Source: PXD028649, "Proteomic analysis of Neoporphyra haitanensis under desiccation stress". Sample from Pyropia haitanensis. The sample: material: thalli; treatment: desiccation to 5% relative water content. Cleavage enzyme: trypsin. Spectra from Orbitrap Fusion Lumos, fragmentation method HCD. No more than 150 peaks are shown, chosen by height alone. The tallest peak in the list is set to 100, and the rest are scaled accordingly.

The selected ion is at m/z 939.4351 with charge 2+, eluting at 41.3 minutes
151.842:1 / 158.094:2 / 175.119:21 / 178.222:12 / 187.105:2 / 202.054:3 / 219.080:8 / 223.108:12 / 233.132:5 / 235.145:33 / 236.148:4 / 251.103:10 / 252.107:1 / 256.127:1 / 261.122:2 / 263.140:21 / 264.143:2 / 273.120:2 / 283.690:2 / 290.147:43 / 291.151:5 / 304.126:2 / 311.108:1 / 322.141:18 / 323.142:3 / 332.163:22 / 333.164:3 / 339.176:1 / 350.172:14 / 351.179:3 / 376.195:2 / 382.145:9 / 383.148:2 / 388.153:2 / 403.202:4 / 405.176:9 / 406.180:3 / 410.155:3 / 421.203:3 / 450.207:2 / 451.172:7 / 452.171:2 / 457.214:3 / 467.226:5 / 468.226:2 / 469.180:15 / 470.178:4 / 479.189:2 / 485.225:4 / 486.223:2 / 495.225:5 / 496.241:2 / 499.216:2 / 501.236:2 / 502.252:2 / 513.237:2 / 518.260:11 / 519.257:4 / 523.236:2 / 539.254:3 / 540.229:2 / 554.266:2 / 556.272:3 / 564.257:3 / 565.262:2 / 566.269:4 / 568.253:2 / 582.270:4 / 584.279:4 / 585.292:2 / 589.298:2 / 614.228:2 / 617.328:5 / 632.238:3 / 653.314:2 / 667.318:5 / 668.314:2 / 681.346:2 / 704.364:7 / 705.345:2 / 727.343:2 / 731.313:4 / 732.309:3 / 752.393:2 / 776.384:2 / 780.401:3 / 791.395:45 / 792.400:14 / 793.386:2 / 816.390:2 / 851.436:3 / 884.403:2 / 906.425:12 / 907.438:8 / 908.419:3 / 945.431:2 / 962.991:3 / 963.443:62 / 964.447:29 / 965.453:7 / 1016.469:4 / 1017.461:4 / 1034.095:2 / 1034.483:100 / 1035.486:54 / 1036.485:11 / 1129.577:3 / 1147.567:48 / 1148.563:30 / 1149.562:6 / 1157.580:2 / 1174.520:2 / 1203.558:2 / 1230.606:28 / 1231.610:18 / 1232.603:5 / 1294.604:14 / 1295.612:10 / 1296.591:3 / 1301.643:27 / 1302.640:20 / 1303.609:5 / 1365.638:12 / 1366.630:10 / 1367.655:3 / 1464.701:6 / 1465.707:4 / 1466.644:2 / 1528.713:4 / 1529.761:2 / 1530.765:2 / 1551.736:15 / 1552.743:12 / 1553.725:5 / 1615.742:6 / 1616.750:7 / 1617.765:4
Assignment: YVSYAM[+15.9949]IAGDSSVLDDR (99%)
PTMs: oxidation on M6
Chemical formula: C80H124N20O30S
Calculated mass: 1876.8513 Da
Precursor error: +2.3 ppm
Intensity explained: 83%
Assignments:
- 175.119: y1
- 290.147: y2
- 405.176: y3
- 518.260: y4
- 617.328: y5
- 704.364: y6
- 791.395: y7
- 906.425: y8
- 963.443: y9
- 1034.483: y10
- 1147.567: y11
- 1294.604: y12
- 1365.638: y13
- 1528.713: y14
- 1615.742: y15
- 263.140: b2
- 350.172: b3
- 513.237: b4
- 584.279: b5
- 731.313: b6
- 1174.520: b11
- 158.094: y1-NH3
- 273.120: y2-NH3
- 388.153: y3-NH3
- 501.236: y4-NH3
- 945.431: y9-H2O
- 1016.469: y10-H2O
- 1230.606: y12-CH4SO
- 1301.643: y13-CH4SO
- 1464.701: y14-CH4SO
- 1551.736: y15-CH4SO
- 332.163: b3-H2O
- 495.225: b4-H2O
- 566.269: b5-H2O
- 667.318: b6-CH4SO
- 780.401: b7-CH4SO
- 851.436: b8-CH4SO
- 235.145: a2
- 907.438: p-CH4SO^2
- 219.080: int(AM[+15.9949])
- 223.108: int(SY-CO)
- 251.103: int(SY)
- 322.141: int(SYA)
- 382.145: int(YAM[+15.9949])
- 403.202: int(AM[+15.9949]IA)
- 469.180: int(SYAM[+15.9949])
- 236.148: a2 isotope
- 252.107: int(SY) isotope
- 264.143: b2 isotope
- 291.151: y2 isotope
- 323.142: int(SYA) isotope
- 333.164: b3-H2O isotope
- 351.179: b3 isotope
- 383.148: int(YAM[+15.9949]) isotope
- 406.180: y3 isotope
- 792.400: y7 isotope
- 964.447: y9 isotope
- 965.453: y9 2nd isotope
- 1035.486: y10 isotope
- 1036.485: y10 2nd isotope
- 1148.563: y11 isotope
- 1149.562: y11 2nd isotope
- 1231.610: y12-CH4SO isotope
- 1232.603: y12-CH4SO 2nd isotope
- 1295.612: y12 isotope
- 1302.640: y13-CH4SO isotope
- 1465.707: y14-CH4SO isotope
- 1552.743: y15-CH4SO isotope
- 1616.750: y15 isotope
- 1617.765: y15 2nd isotope